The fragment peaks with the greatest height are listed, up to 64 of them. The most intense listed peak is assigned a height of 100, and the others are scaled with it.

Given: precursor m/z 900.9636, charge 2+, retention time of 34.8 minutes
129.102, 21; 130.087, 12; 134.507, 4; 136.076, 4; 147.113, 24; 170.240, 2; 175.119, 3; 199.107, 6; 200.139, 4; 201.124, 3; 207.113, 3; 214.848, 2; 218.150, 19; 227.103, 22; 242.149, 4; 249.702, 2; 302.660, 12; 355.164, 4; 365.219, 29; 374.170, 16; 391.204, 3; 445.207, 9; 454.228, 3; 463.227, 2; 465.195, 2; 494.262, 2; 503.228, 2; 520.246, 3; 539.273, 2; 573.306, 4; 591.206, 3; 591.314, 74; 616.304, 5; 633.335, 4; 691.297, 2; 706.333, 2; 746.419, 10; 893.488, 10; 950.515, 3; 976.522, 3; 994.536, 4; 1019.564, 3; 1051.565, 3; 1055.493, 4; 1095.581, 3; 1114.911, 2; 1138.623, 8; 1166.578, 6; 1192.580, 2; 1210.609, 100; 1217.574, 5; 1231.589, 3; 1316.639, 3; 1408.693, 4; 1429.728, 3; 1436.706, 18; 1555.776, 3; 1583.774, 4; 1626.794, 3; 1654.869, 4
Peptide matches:
- AYRELLFTTDPEFAK	99%
Chemical formula: C84H125N19O25
Precursor error: +1.8 ppm
Matched intensity: 80%
Neutral mass: 1799.913 Da
Order taken from the database: A1-E4
Fragment assignments:
129.102, 21 y1-H2O; 130.087, 12 y1-NH3; 134.507, 4 none; 136.076, 4 imm(Y); 147.113, 24 y1; 170.240, 2 none; 175.119, 3 none; 199.107, 6 int(PE-CO); 200.139, 4 y2-H2O; 201.124, 3 y2-NH3; 207.113, 3 a2; 214.848, 2 none; 218.150, 19 y2; 227.103, 22 int(PE); 242.149, 4 none; 249.702, 2 none; 302.660, 12 none; 355.164, 4 none; 365.219, 29 y3; 374.170, 16 int(PEF); 391.204, 3 none; 445.207, 9 int(PEFA); 454.228, 3 none; 463.227, 2 none; 465.195, 2 int(FTTD); 494.262, 2 y4; 503.228, 2 b4-NH3; 520.246, 3 b4; 539.273, 2 none; 573.306, 4 y5-H2O; 591.206, 3 none; 591.314, 74 y5; 616.304, 5 b5-NH3; 633.335, 4 b5; 691.297, 2 none; 706.333, 2 none; 746.419, 10 b6; 893.488, 10 b7; 950.515, 3 none; 976.522, 3 b8-H2O; 994.536, 4 b8; 1019.564, 3 none; 1051.565, 3 none; 1055.493, 4 none; 1095.581, 3 b9; 1114.911, 2 none; 1138.623, 8 none; 1166.578, 6 none; 1192.580, 2 none; 1210.609, 100 b10; 1217.574, 5 none; 1231.589, 3 none; 1316.639, 3 none; 1408.693, 4 none; 1429.728, 3 none; 1436.706, 18 b12; 1555.776, 3 a13; 1583.774, 4 b13; 1626.794, 3 none; 1654.869, 4 none

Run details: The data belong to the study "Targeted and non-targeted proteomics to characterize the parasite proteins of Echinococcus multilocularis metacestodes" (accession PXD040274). Taxon: Echinococcus multilocularis. Sample details: material: metacestode vesicle tissue; method: nanoLC C18, Q Exactive, data-dependent label-free. The peptides come from proteins digested with trypsin. The fragmentation method was HCD.